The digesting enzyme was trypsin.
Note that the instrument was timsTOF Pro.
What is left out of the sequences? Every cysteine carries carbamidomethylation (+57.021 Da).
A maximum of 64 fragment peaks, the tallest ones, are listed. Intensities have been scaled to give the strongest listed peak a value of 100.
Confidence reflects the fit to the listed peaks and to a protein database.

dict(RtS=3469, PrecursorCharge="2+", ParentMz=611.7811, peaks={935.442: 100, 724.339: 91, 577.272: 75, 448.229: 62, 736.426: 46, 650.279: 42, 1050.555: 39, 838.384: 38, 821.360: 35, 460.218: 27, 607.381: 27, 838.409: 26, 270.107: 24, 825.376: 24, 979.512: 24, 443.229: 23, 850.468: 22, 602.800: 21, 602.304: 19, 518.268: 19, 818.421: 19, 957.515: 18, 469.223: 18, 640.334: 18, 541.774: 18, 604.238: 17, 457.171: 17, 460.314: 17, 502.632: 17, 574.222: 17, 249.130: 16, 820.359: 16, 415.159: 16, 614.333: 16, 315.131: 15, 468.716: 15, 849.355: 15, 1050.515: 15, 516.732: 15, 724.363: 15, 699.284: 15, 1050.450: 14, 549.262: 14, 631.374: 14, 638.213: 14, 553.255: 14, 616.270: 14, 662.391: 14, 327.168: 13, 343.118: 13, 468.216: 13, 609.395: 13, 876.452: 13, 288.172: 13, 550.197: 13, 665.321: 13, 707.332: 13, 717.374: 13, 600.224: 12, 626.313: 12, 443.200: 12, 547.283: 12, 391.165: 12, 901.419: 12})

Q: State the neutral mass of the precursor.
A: Computed: 1221.548 Da. Method: (m/z − 1.00728) × 2.

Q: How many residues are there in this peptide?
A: 10 residues in total.

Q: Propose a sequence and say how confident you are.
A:
- ATDPNFESWR	99%

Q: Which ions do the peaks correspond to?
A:
- 270.107: b(3)-H2O+
- 448.229: y(3)+
- 468.216: y(7)++
- 468.716: y(7)++ 13C
- 516.732: y(8)-H2O++
- 577.272: y(4)+
- 724.339: y(5)+
- 821.360: y(6)-NH3+
- 838.384: y(6)+
- 935.442: y(7)+
- 1050.450: y(8)+

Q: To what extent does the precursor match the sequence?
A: Theoretical m/z = 611.7780, thus error = +5.1 ppm.

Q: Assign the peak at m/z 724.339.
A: For m/z 724.339, the assignment is y(5)+: the last 5 residues (FESWR), charge 1+.

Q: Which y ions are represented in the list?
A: y3, y4, y5, y6, y7 and y8.